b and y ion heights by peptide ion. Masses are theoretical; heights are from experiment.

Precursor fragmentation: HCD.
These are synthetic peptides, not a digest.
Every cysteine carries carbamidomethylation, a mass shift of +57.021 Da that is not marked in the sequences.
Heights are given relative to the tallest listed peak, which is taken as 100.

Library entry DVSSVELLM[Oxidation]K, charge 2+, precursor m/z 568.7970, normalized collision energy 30
147.1128 8 y1
215.1026 67 b2
294.1482 21 y2
302.1347 9 b3
374.7173 6 y6^2
389.1667 2 b4
407.2323 17 y3
461.7493 2 y8^2
520.3163 17 y4
649.3589 41 y5
748.4274 26 y6
835.4594 27 y7
922.4914 100 y8

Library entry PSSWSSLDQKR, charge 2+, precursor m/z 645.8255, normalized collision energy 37
175.1190 66 y1
185.0921 27 b2
272.1241 21 b3
303.2139 5 y2
431.2725 45 y3
546.2994 11 y4
659.3835 10 y5
746.4155 35 y6
833.4476 100 y7
1019.5269 21 y8
1106.5588 24 y9
1193.5909 30 y10

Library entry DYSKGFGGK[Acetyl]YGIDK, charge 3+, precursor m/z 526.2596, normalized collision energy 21
147.1128 1 y1
262.1397 2 y2
279.0975 9 b2
298.1579 5 y5^2
383.2107 3 y6^2
411.7214 3 y7^2
432.2453 10 y4
440.2322 4 y8^2
491.7351 6 b9^2
542.2771 2 y10^2
573.2667 1 b10^2
595.3086 20 y5
606.3246 4 y11^2
649.8406 100 y12^2
698.3144 2 b6
731.3723 3 y13^2
755.3359 1 b7
765.4141 2 y6
812.3574 1 b8
822.4356 1 y7
879.4570 2 y8
982.4629 3 b9
1083.5470 1 y10

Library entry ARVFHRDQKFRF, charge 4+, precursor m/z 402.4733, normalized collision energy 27
166.0863 2 y1
228.1455 4 b2
294.8279 5 b7^3
299.1790 2 y4^2
322.1874 8 y2
327.2139 4 b3
337.5141 2 b8^3
363.2083 12 y5^2
378.5370 3 y8^3
380.2125 7 b9^3
384.2248 3 b6^2
441.7383 100 b7^2
469.2558 23 y3
474.2823 4 b4
498.7723 8 y7^2
505.7676 4 b8^2
567.3018 11 y8^2
569.8151 3 b9^2
597.3508 3 y4

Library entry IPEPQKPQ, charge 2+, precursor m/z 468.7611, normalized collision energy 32
211.1441 7 b2
244.1292 20 y2
299.1714 28 y5^2
340.1867 6 b3
372.2242 16 y3
412.2191 29 y7^2
597.3355 100 y5
726.3781 9 y6
823.4308 10 y7